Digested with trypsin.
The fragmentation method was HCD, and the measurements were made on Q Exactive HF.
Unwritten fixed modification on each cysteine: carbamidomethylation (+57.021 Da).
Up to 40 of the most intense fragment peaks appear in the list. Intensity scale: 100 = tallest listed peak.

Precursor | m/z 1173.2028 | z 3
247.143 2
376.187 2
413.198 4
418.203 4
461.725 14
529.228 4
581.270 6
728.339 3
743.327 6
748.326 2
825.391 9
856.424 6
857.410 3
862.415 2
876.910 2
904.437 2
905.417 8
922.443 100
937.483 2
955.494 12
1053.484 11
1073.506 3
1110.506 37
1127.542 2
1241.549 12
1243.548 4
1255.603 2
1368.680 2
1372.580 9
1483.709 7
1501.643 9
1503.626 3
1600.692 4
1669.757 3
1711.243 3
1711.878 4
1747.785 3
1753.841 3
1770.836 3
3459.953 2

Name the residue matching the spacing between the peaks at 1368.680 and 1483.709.
The gap amounts to 115.029; the matching residue is aspartate (D) at residue mass 115.027.

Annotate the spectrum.
y3 418.203, y4 581.270, y5 728.339, y6 825.391, y6++ 413.198, y7 922.443, y7++ 461.725, y8 1053.484, y9 1110.506, y10 1241.549, y11 1372.580, y12 1501.643, y13 1600.692, y14 1747.785, b6 743.327, b7 856.424, b8 955.494, b10 1127.542, b11 1255.603, b12 1368.680, b13 1483.709, b15 1770.836, b18++ 1073.506, y7-H2O 904.437, y7-NH3 905.417, b8-H2O 937.483, b15-NH3 1753.841, b15-H2O++ 876.910, int(FV) 247.143, int(FVE) 376.187, int(PPFYNE) 748.326

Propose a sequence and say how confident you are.
EIEHYALVGDQLDWTFVEMMGMPPFYNER (confidence 99%)